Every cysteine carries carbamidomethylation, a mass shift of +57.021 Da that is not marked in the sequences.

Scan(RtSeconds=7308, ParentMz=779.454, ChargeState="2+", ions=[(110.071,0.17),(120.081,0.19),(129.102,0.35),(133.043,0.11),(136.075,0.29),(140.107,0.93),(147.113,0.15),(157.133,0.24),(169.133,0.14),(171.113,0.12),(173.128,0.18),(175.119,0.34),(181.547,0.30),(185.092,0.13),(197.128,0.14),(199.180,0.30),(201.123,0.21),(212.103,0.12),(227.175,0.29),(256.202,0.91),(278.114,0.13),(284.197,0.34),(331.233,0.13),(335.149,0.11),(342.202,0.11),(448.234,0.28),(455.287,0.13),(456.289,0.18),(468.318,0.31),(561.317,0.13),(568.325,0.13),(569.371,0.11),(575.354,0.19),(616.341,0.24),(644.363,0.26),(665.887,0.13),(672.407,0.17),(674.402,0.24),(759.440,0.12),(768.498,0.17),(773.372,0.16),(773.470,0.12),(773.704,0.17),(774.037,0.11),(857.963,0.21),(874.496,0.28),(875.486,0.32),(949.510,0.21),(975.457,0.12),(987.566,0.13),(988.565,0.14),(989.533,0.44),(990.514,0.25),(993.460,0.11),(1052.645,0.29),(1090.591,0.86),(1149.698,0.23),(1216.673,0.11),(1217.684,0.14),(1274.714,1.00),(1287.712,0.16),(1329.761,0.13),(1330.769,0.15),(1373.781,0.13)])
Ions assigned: y_1+ +R = 175.12 | y_2+ +C = 335.15 | y_3+ +L = 448.23 | y_4+ +I = 561.32 | y_5+ +L = 674.40 | y_6+ +V = 773.47 | y_9+ +TDT = 1090.59 | y_10+ +K[Propionyl] = 1274.71 | y_11+ +V = 1373.78 | b_2+ +K[Propionyl]V = 284.20 | b_3+ +K[Propionyl] = 468.32 | b_4+ +T = 569.37 | a_1+ = 157.13 | a_2+ = 256.20 | immonium C(cam) = 133.04
Leading candidate: K[Propionyl]VK[Propionyl]TDTVLILCR (prob. 75%); [Propionyl]-KVK[Propionyl]TDTVLILCR (prob. 15%)
Source protein: Calcyclin-binding protein (CACYBP, Q9HB71)

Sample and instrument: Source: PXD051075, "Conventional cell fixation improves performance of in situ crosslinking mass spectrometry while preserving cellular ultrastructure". Organisms in this study: Escherichia coli and Homo sapiens. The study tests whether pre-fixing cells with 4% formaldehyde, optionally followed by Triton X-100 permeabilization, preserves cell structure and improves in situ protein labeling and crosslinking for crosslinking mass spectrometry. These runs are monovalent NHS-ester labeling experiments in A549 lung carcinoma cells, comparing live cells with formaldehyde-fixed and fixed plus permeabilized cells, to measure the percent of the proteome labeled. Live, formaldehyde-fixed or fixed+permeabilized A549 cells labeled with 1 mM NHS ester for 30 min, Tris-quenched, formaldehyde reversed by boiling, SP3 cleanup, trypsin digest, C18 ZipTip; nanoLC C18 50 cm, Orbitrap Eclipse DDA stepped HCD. Conditions of this sample: strain: A549; material: cells; treatment: 4% formaldehyde fixation; dose: 1 mM labeling reagent; time: 30 min labeling; medium: Ham's F-12K with 10% FBS. The proteins had been digested by trypsin. Acquisition: HCD on Orbitrap Eclipse.